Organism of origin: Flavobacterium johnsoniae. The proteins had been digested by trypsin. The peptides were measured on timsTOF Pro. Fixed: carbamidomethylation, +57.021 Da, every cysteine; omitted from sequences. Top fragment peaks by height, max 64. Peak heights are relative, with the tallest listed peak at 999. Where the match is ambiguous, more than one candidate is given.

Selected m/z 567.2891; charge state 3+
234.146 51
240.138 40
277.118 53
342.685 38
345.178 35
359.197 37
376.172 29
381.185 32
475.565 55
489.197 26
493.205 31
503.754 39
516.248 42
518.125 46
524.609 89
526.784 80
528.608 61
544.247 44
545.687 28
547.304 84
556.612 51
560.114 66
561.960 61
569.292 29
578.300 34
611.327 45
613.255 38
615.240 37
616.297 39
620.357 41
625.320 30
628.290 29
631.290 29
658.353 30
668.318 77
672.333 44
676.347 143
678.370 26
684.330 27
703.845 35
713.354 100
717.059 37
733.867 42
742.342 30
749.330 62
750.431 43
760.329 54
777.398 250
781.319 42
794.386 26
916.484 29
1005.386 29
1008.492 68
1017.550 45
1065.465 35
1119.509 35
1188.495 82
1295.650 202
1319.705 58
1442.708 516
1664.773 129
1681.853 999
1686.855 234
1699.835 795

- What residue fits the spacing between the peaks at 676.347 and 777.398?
  The observed gap, 101.051, agrees with the residue mass of threonine (T), 101.048.

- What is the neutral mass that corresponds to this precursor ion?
  The m/z less the proton mass (1.00728), all multiplied by 3, is 1698.845 Da.

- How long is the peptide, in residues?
  Residues: 14.

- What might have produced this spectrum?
  EKFENFKTELAESK
Estimated confidence: 99%

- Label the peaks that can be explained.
  y_2 at 234.146, b_2-H2O at 240.138, y_3-H2O at 345.178, b_8-H2O++ at 503.754, b_4-H2O at 516.248, y_9++ at 526.784, y_5 at 547.304, b_10-NH3++ at 625.320, y_6-H2O at 658.353, y_6 at 676.347, y_12-NH3++ at 713.354, b_12++ at 733.867, y_7 at 777.398, y_11 at 1295.650, y_12 at 1442.708